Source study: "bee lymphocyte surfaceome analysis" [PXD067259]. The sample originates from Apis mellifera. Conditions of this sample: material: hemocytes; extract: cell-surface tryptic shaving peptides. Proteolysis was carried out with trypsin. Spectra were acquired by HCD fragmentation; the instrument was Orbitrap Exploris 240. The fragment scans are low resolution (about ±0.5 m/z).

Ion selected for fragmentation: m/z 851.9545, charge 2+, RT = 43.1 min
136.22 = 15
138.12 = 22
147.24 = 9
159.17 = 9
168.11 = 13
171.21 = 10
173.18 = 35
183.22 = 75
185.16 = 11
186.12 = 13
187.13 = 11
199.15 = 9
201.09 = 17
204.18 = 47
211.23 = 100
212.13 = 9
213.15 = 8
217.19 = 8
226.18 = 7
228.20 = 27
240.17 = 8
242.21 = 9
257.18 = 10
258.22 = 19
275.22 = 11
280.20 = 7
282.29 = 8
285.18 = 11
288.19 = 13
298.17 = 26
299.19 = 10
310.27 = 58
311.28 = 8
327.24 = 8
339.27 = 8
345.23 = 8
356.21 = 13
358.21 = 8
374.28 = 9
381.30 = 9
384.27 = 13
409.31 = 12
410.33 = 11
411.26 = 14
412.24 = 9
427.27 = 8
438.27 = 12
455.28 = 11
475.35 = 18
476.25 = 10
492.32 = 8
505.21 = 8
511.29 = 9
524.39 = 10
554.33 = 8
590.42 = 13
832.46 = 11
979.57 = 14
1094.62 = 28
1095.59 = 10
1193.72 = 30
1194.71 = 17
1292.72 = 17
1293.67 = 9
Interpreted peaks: 147.24 y1 | 275.22 y2 | 374.28 y3 | 475.35 y4 | 590.42 y5 | 832.46 y7 | 979.57 y8 | 1094.62 y9 | 1193.72 y10 | 1292.72 y11 | 201.09 b2 | 298.17 b3 | 411.26 b4 | 257.18 y2-H2O | 258.22 y2-NH3 | 356.21 y3-H2O | 183.22 b2-H2O | 280.20 b3-H2O | 492.32 b5-H2O | 173.18 a2 | 1194.71 y10 13C | 1293.67 y11 13C
Proposed peptide: SLPLVVDFNQDTVQK [0.99]
Calculated monoisotopic mass: 1701.8938 Da | Bond coverage: 12 of 14 | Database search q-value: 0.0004 | From protein: Protein disulfide-isomerase (LOC551435, A0A7M7SQD3) | Location: 231-245